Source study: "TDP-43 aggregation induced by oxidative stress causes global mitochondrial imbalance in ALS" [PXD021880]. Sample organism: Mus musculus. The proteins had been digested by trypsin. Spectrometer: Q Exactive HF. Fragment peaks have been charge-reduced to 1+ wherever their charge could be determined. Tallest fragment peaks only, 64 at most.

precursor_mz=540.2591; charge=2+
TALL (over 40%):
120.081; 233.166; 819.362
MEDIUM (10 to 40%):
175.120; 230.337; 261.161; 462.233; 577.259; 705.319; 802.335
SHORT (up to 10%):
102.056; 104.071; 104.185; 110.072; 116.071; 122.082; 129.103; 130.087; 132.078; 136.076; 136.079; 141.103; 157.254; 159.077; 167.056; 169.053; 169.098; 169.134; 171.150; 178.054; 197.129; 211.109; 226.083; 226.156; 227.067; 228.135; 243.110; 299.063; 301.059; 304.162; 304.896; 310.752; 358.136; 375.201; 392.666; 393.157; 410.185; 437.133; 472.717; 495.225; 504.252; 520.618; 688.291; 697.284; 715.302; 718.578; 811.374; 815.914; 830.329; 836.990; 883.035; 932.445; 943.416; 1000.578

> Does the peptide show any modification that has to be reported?
No modifications to list.

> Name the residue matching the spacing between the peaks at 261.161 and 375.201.
Observed 114.040, residue mass 114.043, matched to asparagine (N).

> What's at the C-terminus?
R = arginine.

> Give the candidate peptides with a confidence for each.
FINQDSAER
Conf.: confident, 99%

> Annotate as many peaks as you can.
immonium E 102.056, immonium F 120.081, internal SA 159.077, y1 175.120, internal IN 228.135, a2 233.166, internal NQ 243.110, b2 261.161, y2 304.162, internal NQD 358.136, b3 375.201, y7++ 410.185, y4 462.233, y5 577.259, b6-NH3 688.291, b6 705.319, y7-NH3 802.335, y7 819.362, y8 932.445

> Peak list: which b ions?
b2, b3 and b6.

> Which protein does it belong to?
Meiosis regulator and mRNA stability factor 1 (Marf1, Q8BJ34), residues 554 to 562.